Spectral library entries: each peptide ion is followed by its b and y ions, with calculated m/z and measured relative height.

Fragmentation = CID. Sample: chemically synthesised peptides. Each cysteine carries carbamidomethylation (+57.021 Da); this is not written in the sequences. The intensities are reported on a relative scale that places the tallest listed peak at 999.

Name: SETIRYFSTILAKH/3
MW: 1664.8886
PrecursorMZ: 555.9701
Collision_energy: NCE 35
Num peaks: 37
156.0768 20 y1+
217.0819 90 b2+
234.6501 40 y4++
284.1717 40 y2+
291.1921 60 y5++
318.1296 30 b3+
341.7159 40 y6++
355.2088 110 y3+
375.6927 10 b6++
385.2320 70 y7++
431.2137 20 b4+
449.2269 50 b7++
458.7662 20 y8++
468.2929 430 y4+
492.7429 60 b8++
540.2979 90 y9++
543.2667 130 b9++
581.3770 200 y5+
587.3148 60 b5+
599.8088 60 b10++
618.3484 80 y10++
656.3508 80 b11++
674.8904 210 y11++
682.4246 150 y6+
691.8694 40 b12++
725.4142 999 y12++
750.3781 70 b6+
755.9169 70 b13++
769.4567 170 y7+
789.9355 20 y13++
897.4465 100 b7+
916.5251 10 y8+
984.4785 50 b8+
1085.5262 110 b9+
1198.6102 40 b10+
1311.6943 20 b11+
1382.7314 40 b12+

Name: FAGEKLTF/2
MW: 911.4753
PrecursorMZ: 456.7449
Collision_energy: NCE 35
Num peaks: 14
166.0863 150 y1+
219.1128 380 b2+
267.1339 60 y2+
276.1343 20 b3+
374.2054 50 b7++
383.2107 10 y7++
405.1768 40 b4+
508.3130 50 y4+
533.2719 20 b5+
637.3555 30 y5+
646.3559 80 b6+
694.3770 999 y6+
747.4036 300 b7+
765.4141 110 y7+

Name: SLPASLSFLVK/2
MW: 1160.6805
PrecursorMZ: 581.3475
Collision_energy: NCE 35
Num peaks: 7
201.1234 20 b2+
481.2895 999 y9++
506.3337 10 y4+
593.3657 20 y5+
793.4818 10 y7+
961.5717 110 y9+
1015.5823 10 b10+

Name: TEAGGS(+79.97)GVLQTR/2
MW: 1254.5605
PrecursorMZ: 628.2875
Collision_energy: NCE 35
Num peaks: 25
231.0975 250 b2+
276.1666 270 y2+
302.1347 90 b3+
337.2032 10 y6++
359.1561 40 b4+
404.2252 470 y3+
416.1776 30 b5+
420.7024 40 y7++
449.2131 20 y8++
477.7238 10 y9++
513.2424 999 y10++
517.3093 839 y4+
577.7637 40 y11++
583.1760 60 b6+
616.3777 90 y5+
640.1974 20 b7+
673.3992 220 y6+
739.2658 80 b8+
840.3975 70 y7+
852.3499 80 b9+
897.4189 100 y8+
954.4404 250 y9+
980.4084 90 b10+
1025.4775 330 y10+
1081.4562 60 b11+

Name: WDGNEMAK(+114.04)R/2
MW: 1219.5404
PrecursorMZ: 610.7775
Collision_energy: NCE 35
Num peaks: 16
175.1190 10 y1+
302.1135 50 b2+
359.1350 10 b3+
417.2568 70 y2+
460.2244 130 y7++
473.1779 20 b4+
488.2939 140 y3+
517.7378 30 y8++
602.2205 999 b5+
619.3344 160 y4+
733.2610 20 b6+
748.3770 90 y5+
862.4200 30 y6+
919.4414 210 y7+
1034.4684 50 y8+
1046.4360 50 b8+

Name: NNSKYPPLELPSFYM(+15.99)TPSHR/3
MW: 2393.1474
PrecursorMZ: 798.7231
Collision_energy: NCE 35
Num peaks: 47
229.0931 30 b2+
248.6350 10 y4++
299.1588 30 y5++
304.1454 10 b5++
312.1779 30 y2+
316.1252 50 b3+
372.6765 20 y6++
399.2099 30 y3+
401.1981 20 b7++
444.2201 60 b4+
454.2082 30 y7++
457.7402 30 b8++
496.2627 280 y4+
522.2615 190 b9++
527.7424 100 y8++
571.2584 70 y9++
578.8035 170 b10++
597.3104 200 y5+
607.2834 230 b5+
619.7848 749 y10++
627.3299 60 b11++
670.8459 70 b12++
676.3268 420 y11++
704.3362 70 b6+
740.8481 70 y12++
744.3458 210 y6+
825.9117 40 b14++
845.9165 80 y14++
894.4429 999 y15++
899.4294 100 b15++
907.4091 280 y7+
914.4730 50 b8+
949.9533 30 b16++
975.9745 320 y16++
998.4797 40 b17++
1040.0221 80 y17++
1041.9957 60 b18++
1043.5156 330 b9+
1054.4774 140 y8+
1083.5381 150 y18++
1110.5251 110 b19++
1140.5596 90 y19++
1141.5095 140 y9+
1156.5997 470 b10+
1238.5623 679 y10+
1340.6844 20 b12+
1351.6464 30 y11+

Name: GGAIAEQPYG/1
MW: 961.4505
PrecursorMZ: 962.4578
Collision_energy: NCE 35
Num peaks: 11
336.1554 90 y3+
370.2085 50 b5+
464.2140 100 y4+
499.2511 120 b6+
593.2566 60 y5+
627.3097 999 b7+
664.2937 70 y6+
724.3624 90 b8+
777.3777 70 y7+
848.4149 10 y8+
887.4258 450 b9+

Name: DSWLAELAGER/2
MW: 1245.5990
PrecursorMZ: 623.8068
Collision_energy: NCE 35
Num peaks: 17
304.1616 100 y2+
361.1830 999 y3+
389.1456 300 b3+
432.2201 569 y4+
502.2296 400 b4+
522.7773 360 y9++
545.3042 360 y5+
573.2667 310 b5+
674.3468 549 y6+
702.3093 220 b6+
745.3839 969 y7+
815.3934 380 b7+
858.4680 410 y8+
886.4305 759 b8+
943.4520 100 b9+
1044.5472 30 y9+
1072.4945 90 b10+

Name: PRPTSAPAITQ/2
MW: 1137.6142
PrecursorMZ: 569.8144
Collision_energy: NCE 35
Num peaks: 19
248.1241 500 y2+
254.1611 100 b2+
354.1954 30 b7++
361.2082 40 y3+
389.7140 120 b8++
432.2453 70 y4+
446.2560 210 b9++
452.2616 30 b4+
496.7798 410 b10++
521.2880 20 y10++
529.2980 350 y5+
539.2936 70 b5+
600.3351 30 y6+
610.3307 450 b6+
707.3835 20 b7+
778.4206 250 b8+
885.4677 100 y9+
891.5047 999 b9+
992.5524 280 b10+

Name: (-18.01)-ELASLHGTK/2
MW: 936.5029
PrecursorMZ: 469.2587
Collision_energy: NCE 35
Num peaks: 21
147.1128 100 y1+
221.6241 20 y4++
225.1234 70 b2+
248.1605 80 y2+
278.1661 20 y5++
296.1605 120 b3+
305.1819 569 y3+
321.6821 280 y6++
345.6821 20 b7++
357.2007 539 y7++
383.1925 290 b4+
396.2060 50 b8++
413.7427 40 y8++
442.2408 999 y4+
496.2766 50 b5+
555.3250 430 y5+
633.3355 420 b6+
642.3569 440 y6+
690.3569 110 b7+
713.3940 120 y7+
791.4046 270 b8+

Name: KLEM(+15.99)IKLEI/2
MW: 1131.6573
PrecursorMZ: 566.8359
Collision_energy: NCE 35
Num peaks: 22
242.1863 135 b2+
259.6358 22 b4++
261.1445 90 y2+
308.2074 11 y5++
371.2289 213 b3+
374.2286 101 y3+
380.2253 22 b6++
381.7251 90 y6++
436.7673 337 b7++
446.2464 101 y7++
501.2886 999 b8++
502.3235 270 y4+
502.7885 56 y8++
518.2643 135 b4+
615.4076 67 y5+
631.3484 303 b5+
759.4433 314 b6+
762.4430 236 y6+
872.5274 270 b7+
891.4856 202 y7+
1001.5700 67 b8+
1004.5696 270 y8+

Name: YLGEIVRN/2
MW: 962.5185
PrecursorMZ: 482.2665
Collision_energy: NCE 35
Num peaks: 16
251.1608 10 y4++
277.1547 350 b2+
289.1619 120 y2+
334.1761 30 b3+
344.1928 10 y6++
388.2303 190 y3+
400.7349 30 y7++
416.2398 100 b7++
463.2187 120 b4+
501.3144 200 y4+
576.3028 100 b5+
630.3569 40 y5+
675.3712 70 b6+
687.3784 999 y6+
800.4625 20 y7+
831.4723 110 b7+

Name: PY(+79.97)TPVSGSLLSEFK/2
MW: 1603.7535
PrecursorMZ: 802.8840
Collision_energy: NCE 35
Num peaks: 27
294.1812 90 y2+
341.0897 350 b2+
423.2238 20 y3+
442.1374 470 b3+
510.2558 170 y4+
539.1901 10 b4+
582.3190 20 y11++
623.3399 60 y5+
632.8428 20 y12++
638.2585 280 b5+
725.2906 40 b6+
736.4240 60 y6+
754.3577 10 y13++
782.3121 20 b7+
823.4560 40 y7+
869.3441 20 b8+
880.4775 190 y8+
967.5095 679 y9+
982.4282 30 b9+
1066.5779 50 y10+
1095.5122 60 b10+
1163.6306 999 y11+
1182.5442 10 b11+
1264.6783 390 y12+
1311.5868 40 b12+
1458.6553 20 b13+
1507.7080 30 y13+

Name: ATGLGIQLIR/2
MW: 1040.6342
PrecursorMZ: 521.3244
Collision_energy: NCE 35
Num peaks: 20
173.0921 40 b2+
175.1190 110 y1+
230.1135 40 b3+
288.2030 240 y2+
343.1976 190 b4+
350.2292 10 y6++
400.2191 60 b5+
401.2871 160 y3+
406.7713 30 y7++
435.2820 300 y8++
485.8058 120 y9++
513.3031 180 b6+
529.3456 430 y4+
641.3617 60 b7+
642.4297 220 y5+
699.4512 999 y6+
754.4457 170 b8+
812.5353 70 y7+
867.5298 160 b9+
869.5567 290 y8+